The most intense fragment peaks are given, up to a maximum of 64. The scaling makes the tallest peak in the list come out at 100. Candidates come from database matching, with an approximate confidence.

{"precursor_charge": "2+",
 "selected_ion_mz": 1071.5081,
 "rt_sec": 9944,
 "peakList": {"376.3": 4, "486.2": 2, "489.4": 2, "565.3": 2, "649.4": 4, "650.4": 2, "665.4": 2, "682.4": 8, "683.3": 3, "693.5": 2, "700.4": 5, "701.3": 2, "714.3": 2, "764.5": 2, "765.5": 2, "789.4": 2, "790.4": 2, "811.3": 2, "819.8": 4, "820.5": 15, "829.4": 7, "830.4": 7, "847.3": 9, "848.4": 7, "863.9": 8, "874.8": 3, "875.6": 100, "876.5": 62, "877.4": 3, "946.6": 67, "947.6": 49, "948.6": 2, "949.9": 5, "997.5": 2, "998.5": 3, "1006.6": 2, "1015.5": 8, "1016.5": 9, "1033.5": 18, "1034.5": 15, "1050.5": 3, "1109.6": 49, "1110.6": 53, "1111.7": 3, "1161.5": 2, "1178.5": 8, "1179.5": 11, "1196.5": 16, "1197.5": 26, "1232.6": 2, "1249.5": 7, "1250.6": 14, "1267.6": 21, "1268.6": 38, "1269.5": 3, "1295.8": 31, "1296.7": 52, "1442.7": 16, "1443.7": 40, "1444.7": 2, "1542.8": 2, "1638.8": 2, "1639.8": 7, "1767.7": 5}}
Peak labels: {"y(5)": 875.6, "y(6)": 946.6, "y(5) 13C": 876.5, "y(6) 13C": 947.6, "y(7)": 1109.6, "y(8)": 1295.8, "b(11)": 1267.6, "b(9)": 1033.5, "y(9)": 1442.7, "b(10)": 1196.5, "b(11)-NH3": 1250.6, "b(10)-NH3": 1179.5, "b(8)": 847.3, "b(9)-NH3": 1016.5, "b(7)-H2O": 682.4, "y(12)++": 863.9, "b(9)-H2O": 1015.5, "b(10)-H2O": 1178.5, "b(8)-H2O": 829.4, "b(11)-H2O": 1249.5, "b(7)": 700.4, "y(1)": 376.3, "y(3)": 649.4, "b(5)-H2O": 486.2, "b(7) 13C": 701.3, "y(2)": 489.4}
Sequence: EDGDSPVFWYAPEC[Carbamidomethyl]LK[TMT6plex], confident
Share of listed intensity explained: 62% | Bond coverage: 9 of 15 | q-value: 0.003 | Protein's organism: Homo sapiens | Residues whose order the peaks leave open: E1-D4, S5-V7, P12-E13

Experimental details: The sample analysed here came from Homo sapiens. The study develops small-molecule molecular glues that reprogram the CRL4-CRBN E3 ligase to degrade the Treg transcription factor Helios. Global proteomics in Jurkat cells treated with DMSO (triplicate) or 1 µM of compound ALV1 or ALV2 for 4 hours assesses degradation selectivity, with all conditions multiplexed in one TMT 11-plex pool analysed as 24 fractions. Sample details: run type: fraction series; strain: Jurkat; material: cells; health: T-cell acute lymphoblastic leukemia cell line; time: 4 hours; tmt channels: vehicle (DMSO) x3, ALV1 1 µM, ALV2 1 µM; fraction: 9. Peptides were generated by digestion with trypsin. MS instrument: Orbitrap Fusion Lumos | fragmentation: CID. Fragment masses are of low resolution, good to about 0.5 m/z.